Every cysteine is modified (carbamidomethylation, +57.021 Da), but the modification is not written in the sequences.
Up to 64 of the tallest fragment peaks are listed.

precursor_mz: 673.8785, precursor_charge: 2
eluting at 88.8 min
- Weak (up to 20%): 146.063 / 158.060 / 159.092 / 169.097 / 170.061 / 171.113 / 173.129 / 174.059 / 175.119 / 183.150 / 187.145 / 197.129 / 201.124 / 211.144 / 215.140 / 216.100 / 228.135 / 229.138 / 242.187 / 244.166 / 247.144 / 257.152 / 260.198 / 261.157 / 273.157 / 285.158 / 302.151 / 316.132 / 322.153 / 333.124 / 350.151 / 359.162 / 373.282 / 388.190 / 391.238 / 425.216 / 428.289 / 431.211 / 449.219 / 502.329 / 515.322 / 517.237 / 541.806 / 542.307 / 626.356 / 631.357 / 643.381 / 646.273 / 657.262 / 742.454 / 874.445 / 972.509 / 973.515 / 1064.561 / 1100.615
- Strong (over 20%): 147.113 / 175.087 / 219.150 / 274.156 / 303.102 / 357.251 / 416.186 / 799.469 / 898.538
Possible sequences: {"VFW[Oxidation]VGVQSAPIK": 0.90}
Calculated mass: 1345.7394 Da
Precursor mass error: +2.2 ppm
Backbone bonds with an ion: 10 of 11
Protein's organism: Bombyx mori
Observed mass: 1345.742 Da
Annotation: 147.113 (y1) | 159.092 (immonium W) | 169.097 (internal AP) | 183.150 (internal PI-CO) | 211.144 (internal PI) | 216.100 (internal QS) | 219.150 (a2) | 228.135 (internal VQ) | 242.187 (y2-H2O) | 247.144 (b2) | 260.198 (y2) | 274.156 (internal W[Oxidation]V-CO) | 285.158 (internal GVQ) | 302.151 (internal W[Oxidation]V) | 350.151 (internal FW[Oxidation]) | 357.251 (y3) | 428.289 (y4) | 431.211 (b3-H2O) | 449.219 (b3) | 515.322 (y5) | 541.806 (y10-H2O^2+) | 542.307 (y10-H2O^2+ 13C) | 626.356 (y6-NH3) | 643.381 (y6) | 742.454 (y7) | 799.469 (y8) | 898.538 (y9) | 1100.615 (y10)

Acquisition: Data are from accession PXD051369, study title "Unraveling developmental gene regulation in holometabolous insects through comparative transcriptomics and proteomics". The sample is from Bombyx mori. Sample details: material: whole animal; time: pupa, day 3 post-pupation; stage: pupa. Peptides were generated by digestion with trypsin. Instrument: Orbitrap Exploris 480, HCD.